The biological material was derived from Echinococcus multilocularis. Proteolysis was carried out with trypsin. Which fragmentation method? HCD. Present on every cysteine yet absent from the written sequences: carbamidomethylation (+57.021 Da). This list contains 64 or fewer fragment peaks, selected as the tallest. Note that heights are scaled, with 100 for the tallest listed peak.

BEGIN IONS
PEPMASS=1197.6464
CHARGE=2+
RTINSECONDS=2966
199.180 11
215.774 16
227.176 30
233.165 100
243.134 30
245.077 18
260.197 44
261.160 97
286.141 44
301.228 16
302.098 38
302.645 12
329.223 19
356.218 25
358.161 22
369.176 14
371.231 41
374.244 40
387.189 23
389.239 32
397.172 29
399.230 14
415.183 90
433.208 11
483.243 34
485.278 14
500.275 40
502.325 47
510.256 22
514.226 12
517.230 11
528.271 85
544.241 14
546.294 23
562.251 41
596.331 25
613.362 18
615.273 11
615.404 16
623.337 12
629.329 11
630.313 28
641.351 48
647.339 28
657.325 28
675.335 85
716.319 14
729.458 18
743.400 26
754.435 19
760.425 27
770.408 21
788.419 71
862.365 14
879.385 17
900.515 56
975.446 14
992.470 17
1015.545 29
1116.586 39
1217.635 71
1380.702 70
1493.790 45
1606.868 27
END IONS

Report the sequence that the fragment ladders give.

Precursor m/z 1197.6464 at 2+ works out to 2393.278 Da neutral mass.

y ladder, read from the C-terminal end, beginning with water plus a proton (19.018):
y2 260.197: +241.179 = a gap, perhaps K + L/I
y3 389.239: +129.042 = E
y4 502.325: +113.086 = L/I
y5 615.404: +113.079 = L/I
y6 729.458: +114.054 = N
y8 900.515: +171.057 = a gap, perhaps G + N
y9 1015.545: +115.030 = D
y10 1116.586: +101.041 = T
y11 1217.635: +101.049 = T
y12 1380.702: +163.067 = Y
y13 1493.790: +113.088 = L/I
y14 1606.868: +113.078 = L/I
Gap from the last y ion to MH+: 787.42 = a stretch of undetermined residues

b ladder from the N-terminus, baseline proton = 1.007:
b2 261.160: +260.153 = a gap, perhaps F + L/I
b3 374.244: +113.084 = L/I
b5 546.294: +172.050 = a gap, perhaps D + G
b6 675.335: +129.041 = E
b7 788.419: +113.084 = L/I

Partial sequence: {260.153}L{172.050}ELLLYTTD{171.057}NLLE{241.179}. L stands for leucine or isoleucine, which have the same mass.

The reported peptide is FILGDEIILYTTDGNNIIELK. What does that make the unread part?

FI accounts for the 260.153 gap (calc. 260.152).
GD accounts for the 172.050 gap (calc. 172.048).
GN accounts for the 171.057 gap (calc. 171.064).
LK accounts for the 241.179 gap (calc. 241.179).
Total: 2393.273 Da calculated, 2393.278 Da from the precursor.

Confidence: almost certain, 99%
Fragment ions: 233.165 is a2 | 261.160 is b2 | 415.183 is LGDE internal | 675.335 is b6 | 1217.635 is y11 | 788.419 is b7 | 1380.702 is y12 | 900.515 is y8 | 502.325 is y4 | 1493.790 is y13 | 260.197 is y2 | 286.141 is LGD internal | 371.231 is y3-H2O | 374.244 is b3 | 1116.586 is y10 | 302.098 is GDE internal | 389.239 is y3 | 227.176 is IL internal | 243.134 is EI internal | 1015.545 is y9 | 657.325 is b6-H2O | 647.339 is a6 | 1606.868 is y14 | 760.425 is a7 | 356.218 is EII internal | 546.294 is b5 | 358.161 is DEI internal | 770.408 is b7-H2O | 245.077 is DE internal | 729.458 is y6 | 615.404 is y5 | 199.180 is IL-CO internal